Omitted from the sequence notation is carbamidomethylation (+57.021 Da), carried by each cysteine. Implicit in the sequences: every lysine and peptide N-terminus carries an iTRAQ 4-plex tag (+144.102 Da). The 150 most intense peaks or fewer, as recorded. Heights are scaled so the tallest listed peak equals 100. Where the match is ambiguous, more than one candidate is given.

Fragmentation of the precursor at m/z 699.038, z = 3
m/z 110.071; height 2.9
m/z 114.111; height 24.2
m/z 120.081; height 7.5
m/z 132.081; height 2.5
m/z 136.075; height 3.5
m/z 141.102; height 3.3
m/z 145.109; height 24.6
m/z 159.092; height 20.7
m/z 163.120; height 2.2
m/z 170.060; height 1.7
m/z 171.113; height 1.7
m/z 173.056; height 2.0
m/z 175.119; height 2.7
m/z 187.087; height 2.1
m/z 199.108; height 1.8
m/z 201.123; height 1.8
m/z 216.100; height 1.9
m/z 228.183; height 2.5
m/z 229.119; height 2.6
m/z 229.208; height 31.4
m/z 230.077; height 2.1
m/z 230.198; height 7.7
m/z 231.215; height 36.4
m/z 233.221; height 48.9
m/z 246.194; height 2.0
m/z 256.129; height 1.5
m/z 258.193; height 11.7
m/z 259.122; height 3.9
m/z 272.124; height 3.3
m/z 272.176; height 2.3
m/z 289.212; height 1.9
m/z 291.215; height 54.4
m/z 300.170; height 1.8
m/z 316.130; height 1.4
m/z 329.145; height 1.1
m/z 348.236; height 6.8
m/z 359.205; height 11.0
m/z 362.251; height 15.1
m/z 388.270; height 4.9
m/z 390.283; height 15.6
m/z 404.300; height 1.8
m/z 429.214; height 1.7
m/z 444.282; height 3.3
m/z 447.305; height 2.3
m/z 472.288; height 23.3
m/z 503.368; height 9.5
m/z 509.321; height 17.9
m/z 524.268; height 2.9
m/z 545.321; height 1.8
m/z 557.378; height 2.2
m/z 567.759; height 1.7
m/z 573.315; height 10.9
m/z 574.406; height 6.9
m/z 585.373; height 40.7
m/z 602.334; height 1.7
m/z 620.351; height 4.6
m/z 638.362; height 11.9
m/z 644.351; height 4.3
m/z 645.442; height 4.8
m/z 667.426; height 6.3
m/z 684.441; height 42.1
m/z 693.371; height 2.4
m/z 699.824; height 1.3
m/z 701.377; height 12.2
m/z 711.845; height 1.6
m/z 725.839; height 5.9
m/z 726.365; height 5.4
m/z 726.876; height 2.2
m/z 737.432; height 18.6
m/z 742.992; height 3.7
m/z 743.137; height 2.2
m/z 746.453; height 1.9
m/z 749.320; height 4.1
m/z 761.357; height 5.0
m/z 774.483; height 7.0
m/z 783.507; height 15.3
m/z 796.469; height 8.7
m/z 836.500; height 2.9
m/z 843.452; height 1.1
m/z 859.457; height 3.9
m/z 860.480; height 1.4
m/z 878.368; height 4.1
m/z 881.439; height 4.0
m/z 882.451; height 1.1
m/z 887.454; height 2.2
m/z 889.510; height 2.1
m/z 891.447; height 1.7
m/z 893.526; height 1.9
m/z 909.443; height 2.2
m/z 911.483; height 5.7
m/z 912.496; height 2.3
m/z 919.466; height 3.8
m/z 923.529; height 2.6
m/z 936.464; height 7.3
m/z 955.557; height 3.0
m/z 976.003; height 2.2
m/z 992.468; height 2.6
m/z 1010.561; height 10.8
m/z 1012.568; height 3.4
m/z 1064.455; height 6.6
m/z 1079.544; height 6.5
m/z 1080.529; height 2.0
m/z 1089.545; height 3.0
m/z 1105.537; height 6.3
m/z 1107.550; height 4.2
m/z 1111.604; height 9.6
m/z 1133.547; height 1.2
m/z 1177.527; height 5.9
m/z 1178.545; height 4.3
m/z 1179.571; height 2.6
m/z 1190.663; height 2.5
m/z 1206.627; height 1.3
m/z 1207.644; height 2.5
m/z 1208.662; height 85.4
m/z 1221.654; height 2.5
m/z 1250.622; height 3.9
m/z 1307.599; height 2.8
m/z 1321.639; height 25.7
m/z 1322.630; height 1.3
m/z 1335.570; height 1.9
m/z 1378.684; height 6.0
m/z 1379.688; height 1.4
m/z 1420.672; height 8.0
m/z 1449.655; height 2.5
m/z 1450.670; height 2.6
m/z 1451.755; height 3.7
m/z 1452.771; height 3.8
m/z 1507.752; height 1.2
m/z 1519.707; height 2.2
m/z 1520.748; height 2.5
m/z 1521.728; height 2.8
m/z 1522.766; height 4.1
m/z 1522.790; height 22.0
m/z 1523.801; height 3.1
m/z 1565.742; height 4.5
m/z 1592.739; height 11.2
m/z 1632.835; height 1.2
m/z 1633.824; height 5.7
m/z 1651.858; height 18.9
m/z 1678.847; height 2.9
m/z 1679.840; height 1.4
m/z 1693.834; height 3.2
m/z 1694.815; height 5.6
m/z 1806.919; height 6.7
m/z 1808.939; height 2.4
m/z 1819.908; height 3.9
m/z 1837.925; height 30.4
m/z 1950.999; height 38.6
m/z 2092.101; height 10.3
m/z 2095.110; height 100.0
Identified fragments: 291.215 (y1 +K); 390.283 (y2 +V); 503.368 (y3 +L); 574.406 (y4 +A); 645.442 (y5 +A); 774.483 (y6 +E); 911.483 (y7 +D[+21.9819]); 1010.561 (y8 +V); 1111.604 (y9 +T); 1208.662 (y10 +P); 1451.755 (y12 +GW); 1522.790 (y13 +A); 1651.858 (y14 +E); 1837.925 (y15 +W); 919.466 (y15^2); 258.193 (b1 +L); 573.315 (b3 +WE); 644.351 (b4 +A); 701.377 (b5 +G); 887.454 (b6 +W); 1321.639 (b10); 1450.670 (b11 +E); 1521.728 (b12 +A); 1592.739 (b13 +A); 557.378 (y4-NH3); 1190.663 (y10-H2O); 1633.824 (y14-H2O); 1819.908 (y15-H2O); 230.198 (a1); 545.321 (a3); 859.457 (a6); 693.371 (precursor-NH3^3); 2095.110 (precursor); 272.124 (int EAA); 159.092 (imm(W)); 145.109 (intact tag); 114.111 (reporter); 1452.771 (y12 iso1); 1523.801 (y13 iso1)
Sequence: LWEAGWPTVDEAALVK and a sodium ion in place of a proton (+21.982 Da), position not fixed by the fragments
Posterior probability: 90%
Protein match: Leucine--tRNA ligase (leuS, Q5FAJ3); Organism: Neisseria gonorrhoeae

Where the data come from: The sample comes from Neisseria gonorrhoeae. Sample conditions: material: cells; medium: GC agar; time: 20 h growth; extract: whole-cell lysate, tryptic peptides; itraq channels: reference strain ATCC 49226 (114) and three cephalosporin-resistant clinical isolates (115, 116, 117). Proteins were proteolysed with trypsin. Spectra from Q Exactive.